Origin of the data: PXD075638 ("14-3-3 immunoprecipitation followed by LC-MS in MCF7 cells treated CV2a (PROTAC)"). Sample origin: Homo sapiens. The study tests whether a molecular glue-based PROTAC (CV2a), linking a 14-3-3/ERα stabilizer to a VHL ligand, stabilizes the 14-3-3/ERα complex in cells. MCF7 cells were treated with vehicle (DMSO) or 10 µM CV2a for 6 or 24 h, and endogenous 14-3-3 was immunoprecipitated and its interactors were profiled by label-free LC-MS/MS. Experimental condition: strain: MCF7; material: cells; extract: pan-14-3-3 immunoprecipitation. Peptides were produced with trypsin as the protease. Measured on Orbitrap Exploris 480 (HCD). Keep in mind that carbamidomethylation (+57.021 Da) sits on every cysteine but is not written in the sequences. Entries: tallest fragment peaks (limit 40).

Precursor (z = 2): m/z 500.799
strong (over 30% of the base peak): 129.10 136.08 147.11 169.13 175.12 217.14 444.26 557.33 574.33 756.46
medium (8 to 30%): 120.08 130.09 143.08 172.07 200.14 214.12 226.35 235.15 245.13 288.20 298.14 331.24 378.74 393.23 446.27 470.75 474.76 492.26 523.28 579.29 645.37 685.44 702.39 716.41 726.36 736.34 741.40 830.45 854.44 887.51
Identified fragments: y1 +K (147.11), y3 +AL (331.24), y5 +PE (557.33), y7 +AK (756.46), y7^2 (378.74), y8 +M (887.51), b2 +LM (245.13), b7 (741.40), y1-H2O (129.10), y1-NH3 (130.09), b4-NH3^2 (214.12), a2 (217.14), int. AK (200.14), int. PEA (298.14)
Best hit: LMAKPEALK (confidence 0.99)
Mods: none
Calculated mass: 999.5787 Da
Explained intensity: 49%
Backbone bonds with an ion: 6 of 8
Neutral mass: 999.583 Da
Order not fixed by the main ion series: A3-K4, P5-E6